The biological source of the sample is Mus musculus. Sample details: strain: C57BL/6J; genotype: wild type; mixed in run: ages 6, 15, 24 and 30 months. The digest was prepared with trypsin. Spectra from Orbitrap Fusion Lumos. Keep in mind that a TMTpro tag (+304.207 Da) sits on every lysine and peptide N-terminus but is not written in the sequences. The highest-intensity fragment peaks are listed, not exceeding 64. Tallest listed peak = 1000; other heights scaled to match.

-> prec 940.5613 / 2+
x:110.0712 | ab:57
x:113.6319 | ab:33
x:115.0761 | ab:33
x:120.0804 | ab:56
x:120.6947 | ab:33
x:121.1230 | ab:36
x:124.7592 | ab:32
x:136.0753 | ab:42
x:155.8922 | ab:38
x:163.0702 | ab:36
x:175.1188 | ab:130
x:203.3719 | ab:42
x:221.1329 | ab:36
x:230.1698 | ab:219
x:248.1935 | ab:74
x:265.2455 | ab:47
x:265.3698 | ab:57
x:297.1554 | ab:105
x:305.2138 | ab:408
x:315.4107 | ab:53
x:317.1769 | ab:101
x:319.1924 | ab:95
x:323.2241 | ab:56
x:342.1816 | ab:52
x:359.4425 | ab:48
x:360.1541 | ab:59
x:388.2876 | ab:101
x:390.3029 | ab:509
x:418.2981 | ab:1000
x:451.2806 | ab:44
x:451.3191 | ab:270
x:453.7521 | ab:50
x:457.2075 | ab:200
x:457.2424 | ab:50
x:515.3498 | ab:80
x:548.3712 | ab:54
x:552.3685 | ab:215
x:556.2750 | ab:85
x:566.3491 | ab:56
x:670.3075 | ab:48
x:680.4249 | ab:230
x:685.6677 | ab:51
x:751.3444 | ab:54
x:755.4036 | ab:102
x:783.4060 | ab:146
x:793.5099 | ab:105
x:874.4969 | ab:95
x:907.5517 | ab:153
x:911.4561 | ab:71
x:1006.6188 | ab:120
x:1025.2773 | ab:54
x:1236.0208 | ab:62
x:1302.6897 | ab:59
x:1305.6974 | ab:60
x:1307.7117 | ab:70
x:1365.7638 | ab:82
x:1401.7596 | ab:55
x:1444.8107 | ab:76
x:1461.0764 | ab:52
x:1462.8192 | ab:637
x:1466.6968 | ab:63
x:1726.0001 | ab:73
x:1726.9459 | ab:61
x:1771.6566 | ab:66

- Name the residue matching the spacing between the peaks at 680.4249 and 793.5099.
  The residue matching the gap of 113.0850 is leucine or isoleucine (L/I), residue mass 113.0841.

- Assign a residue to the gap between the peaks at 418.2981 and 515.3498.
  Subtraction gives 97.0517, which matches the residue mass of proline (P) (97.0528).

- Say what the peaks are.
  m/z 451.3191: y1
m/z 552.3685: y2
m/z 680.4249: y3
m/z 793.5099: y4
m/z 907.5517: y5
m/z 1006.6188: y6
m/z 1365.7638: y9
m/z 1462.8192: y10
m/z 418.2981: b1
m/z 515.3498: b2
m/z 874.4969: b5
m/z 1444.8107: y10-H2O
m/z 390.3029: a1
m/z 342.1816: int. PPF
m/z 360.1541: int. PFD
m/z 457.2075: int. PPFD
m/z 457.2424: int. NLQT
m/z 556.2750: int. PPFDV
m/z 120.0804: immonium F
m/z 305.2138: tag ion

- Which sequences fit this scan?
  LPPFDVNLQTK
Conf.: confident